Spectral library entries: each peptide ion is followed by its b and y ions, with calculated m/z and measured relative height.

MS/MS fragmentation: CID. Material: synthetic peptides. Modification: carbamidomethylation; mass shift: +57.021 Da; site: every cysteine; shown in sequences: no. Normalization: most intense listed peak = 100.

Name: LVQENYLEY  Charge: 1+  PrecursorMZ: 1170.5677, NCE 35
(341.218 | 1) b3;
(424.208 | 1) y3;
(470.261 | 3) b4;
(584.304 | 7) b5;
(587.271 | 1) y4;
(701.314 | 4) y5;
(747.367 | 42) b6;
(830.357 | 4) y6;
(860.451 | 45) b7;
(958.415 | 16) y7;
(989.494 | 100) b8;
(1057.484 | 1) y8

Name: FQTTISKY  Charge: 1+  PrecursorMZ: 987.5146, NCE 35
(276.134 | 4) b2;
(310.176 | 10) y2;
(377.182 | 15) b3;
(397.208 | 26) y3;
(478.230 | 18) b4;
(510.292 | 30) y4;
(591.314 | 69) b5;
(611.340 | 34) y5;
(678.346 | 44) b6;
(712.388 | 69) y6;
(806.441 | 100) b7;
(840.446 | 4) y7

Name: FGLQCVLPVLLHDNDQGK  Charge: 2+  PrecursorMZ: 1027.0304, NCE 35
(318.181 | 1) b3;
(332.193 | 2) y3;
(446.240 | 3) b4;
(447.220 | 2) y4;
(520.262 | 1) y9++;
(561.263 | 6) y5;
(606.270 | 2) b5;
(618.323 | 1) y11++;
(676.290 | 8) y6;
(689.389 | 2) b12++;
(705.339 | 5) b6;
(724.399 | 1) y13++;
(746.903 | 1) b13++;
(803.924 | 1) b14++;
(804.414 | 3) y14++;
(813.349 | 20) y7;
(818.423 | 15) b7;
(861.438 | 1) b15++;
(868.443 | 5) y15++;
(915.476 | 1) b8;
(924.985 | 4) y16++;
(925.467 | 3) b16++;
(926.433 | 15) y8;
(953.978 | 3) b17++;
(1014.544 | 5) b9;
(1039.517 | 12) y9;
(1127.628 | 5) b10;
(1138.585 | 2) y10;
(1235.638 | 100) y11;
(1240.712 | 5) b11;
(1348.722 | 27) y12;
(1377.771 | 5) b12;
(1447.790 | 7) y13;
(1492.798 | 6) b13;
(1606.841 | 1) b14;
(1607.821 | 7) y14;
(1721.868 | 9) b15;
(1735.880 | 1) y15;
(1849.927 | 1) b16;
(1905.985 | 1) y17

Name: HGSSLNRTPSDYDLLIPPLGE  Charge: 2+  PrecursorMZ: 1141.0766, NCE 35
(318.166 | 1) y3;
(369.152 | 1) b4;
(415.219 | 4) y4;
(482.236 | 1) b5;
(512.271 | 98) y5;
(519.260 | 1) b10++;
(596.279 | 1) b6;
(625.356 | 5) y6;
(658.305 | 1) b12++;
(715.818 | 1) b13++;
(738.440 | 1) y7;
(752.380 | 1) b7;
(772.360 | 2) b14++;
(828.902 | 4) b15++;
(843.441 | 1) y15++;
(851.524 | 3) y8;
(853.427 | 2) b8;
(885.444 | 17) b16++;
(900.462 | 1) y16++;
(933.971 | 5) b17++;
(950.480 | 1) b9;
(957.004 | 1) y17++;
(966.551 | 2) y9;
(982.497 | 1) b18++;
(1000.520 | 1) y18++;
(1037.512 | 1) b10;
(1039.039 | 4) b19++;
(1044.036 | 1) y19++;
(1067.550 | 6) b20++;
(1072.547 | 6) y20++;
(1129.614 | 1) y10;
(1152.539 | 8) b11;
(1244.641 | 1) y11;
(1315.603 | 1) b12;
(1428.726 | 1) y13;
(1430.630 | 7) b13;
(1529.773 | 1) y14;
(1543.714 | 3) b14;
(1656.798 | 5) b15;
(1769.882 | 100) b16;
(1799.917 | 1) y16;
(1866.934 | 1) b17;
(1913.001 | 1) y17

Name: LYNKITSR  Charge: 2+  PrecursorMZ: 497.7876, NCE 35
(175.119 | 9) y1;
(260.150 | 1) b4++;
(262.151 | 8) y2;
(277.155 | 19) b2;
(302.692 | 3) y5++;
(316.692 | 1) b5++;
(359.714 | 69) y6++;
(363.199 | 51) y3;
(391.198 | 12) b3;
(441.246 | 63) y7++;
(476.283 | 85) y4;
(519.293 | 12) b4;
(604.378 | 36) y5;
(632.377 | 18) b5;
(718.421 | 100) y6;
(733.424 | 5) b6;
(820.456 | 8) b7;
(881.484 | 7) y7

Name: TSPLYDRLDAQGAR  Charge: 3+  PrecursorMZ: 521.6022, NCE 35
(175.119 | 1) y1;
(189.087 | 10) b2;
(216.122 | 1) y4++;
(246.156 | 1) y2;
(251.640 | 1) y5++;
(286.140 | 1) b3;
(303.178 | 1) y3;
(309.154 | 1) y6++;
(365.696 | 1) y7++;
(399.224 | 1) b4;
(417.211 | 1) b7++;
(431.236 | 1) y4;
(443.746 | 2) y8++;
(473.753 | 2) b8++;
(501.260 | 100) y9++;
(502.273 | 3) y5;
(531.267 | 1) b9++;
(562.287 | 1) b5;
(582.791 | 10) y10++;
(617.300 | 2) y6;
(639.333 | 4) y11++;
(659.325 | 1) b12++;
(687.860 | 80) y12++;
(730.384 | 1) y7;
(731.376 | 1) y13++;
(833.415 | 1) b7;
(886.485 | 1) y8;
(1061.526 | 1) b9

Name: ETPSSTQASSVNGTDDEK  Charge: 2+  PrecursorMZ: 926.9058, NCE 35
(276.155 | 1) y2;
(328.150 | 1) b3;
(391.182 | 2) y3;
(415.182 | 1) b4;
(502.214 | 1) b5;
(506.209 | 3) y4;
(603.262 | 1) b6;
(607.257 | 2) y5;
(664.278 | 11) y6;
(676.302 | 1) y13++;
(731.321 | 2) b7;
(763.334 | 1) y15++;
(778.321 | 25) y7;
(802.358 | 7) b8;
(811.861 | 100) y16++;
(862.384 | 3) y17++;
(877.390 | 7) y8;
(889.390 | 4) b9;
(964.422 | 16) y9;
(976.422 | 1) b10;
(1051.454 | 24) y10;
(1075.490 | 6) b11;
(1122.491 | 17) y11;
(1189.533 | 3) b12;
(1246.555 | 1) b13;
(1250.550 | 6) y12;
(1347.602 | 1) b14;
(1351.597 | 4) y13;
(1438.629 | 3) y14;
(1462.629 | 1) b15;
(1525.661 | 1) y15;
(1577.656 | 2) b16;
(1622.714 | 2) y16;
(1706.699 | 1) b17